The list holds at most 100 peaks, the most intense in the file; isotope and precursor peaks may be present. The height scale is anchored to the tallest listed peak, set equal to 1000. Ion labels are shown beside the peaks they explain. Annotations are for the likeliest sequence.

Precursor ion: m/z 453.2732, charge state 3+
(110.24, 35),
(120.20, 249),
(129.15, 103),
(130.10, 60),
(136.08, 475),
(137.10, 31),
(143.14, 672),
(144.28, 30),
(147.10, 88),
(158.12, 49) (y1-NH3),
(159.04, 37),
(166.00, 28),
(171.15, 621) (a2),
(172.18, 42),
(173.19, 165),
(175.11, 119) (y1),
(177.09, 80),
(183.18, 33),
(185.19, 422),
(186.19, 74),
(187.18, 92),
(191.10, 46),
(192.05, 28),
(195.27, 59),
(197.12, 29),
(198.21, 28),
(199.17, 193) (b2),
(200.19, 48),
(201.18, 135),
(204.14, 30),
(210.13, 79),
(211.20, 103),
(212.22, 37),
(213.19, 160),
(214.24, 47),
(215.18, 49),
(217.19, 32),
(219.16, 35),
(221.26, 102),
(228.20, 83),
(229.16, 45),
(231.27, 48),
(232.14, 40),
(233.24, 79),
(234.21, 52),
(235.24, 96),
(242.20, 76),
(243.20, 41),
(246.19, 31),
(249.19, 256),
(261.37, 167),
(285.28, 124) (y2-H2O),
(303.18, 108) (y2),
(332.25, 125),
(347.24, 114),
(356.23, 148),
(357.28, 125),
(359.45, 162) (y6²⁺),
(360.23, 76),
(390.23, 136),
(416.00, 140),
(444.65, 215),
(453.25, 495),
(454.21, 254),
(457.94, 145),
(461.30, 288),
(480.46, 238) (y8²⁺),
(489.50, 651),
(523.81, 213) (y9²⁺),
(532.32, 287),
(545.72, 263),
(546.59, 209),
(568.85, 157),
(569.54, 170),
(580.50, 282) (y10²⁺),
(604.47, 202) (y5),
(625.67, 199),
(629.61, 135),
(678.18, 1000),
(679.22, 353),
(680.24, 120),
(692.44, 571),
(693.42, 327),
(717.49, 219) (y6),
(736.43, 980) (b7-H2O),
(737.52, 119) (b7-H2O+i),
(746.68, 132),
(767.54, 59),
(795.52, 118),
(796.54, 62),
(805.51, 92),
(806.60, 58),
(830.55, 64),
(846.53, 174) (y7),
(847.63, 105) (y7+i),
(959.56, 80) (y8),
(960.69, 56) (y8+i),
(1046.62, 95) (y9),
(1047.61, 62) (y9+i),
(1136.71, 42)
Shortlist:
- VVISLQ[+0.9840]LTAEKR - 99%
Formula: C60H108N16O19
Explained intensity: 26%
Backbone bonds with an ion: 8 of 11
From protein: Peroxiredoxin-6 (PRDX6, P30041)
Species: Homo sapiens
Precursor neutral mass: 1356.798 Da
Residues the ladder does not order: T8-E10

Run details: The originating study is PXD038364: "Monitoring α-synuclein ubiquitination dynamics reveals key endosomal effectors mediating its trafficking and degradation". The sample under study is from Homo sapiens. Conditions of this sample: method: HCD, ion trap MS2, MaxQuant peak list partition of pooled runs; content: spectra pooled from all runs. Proteolysis: trypsin. The fragment scans are low resolution (about ±0.5 m/z).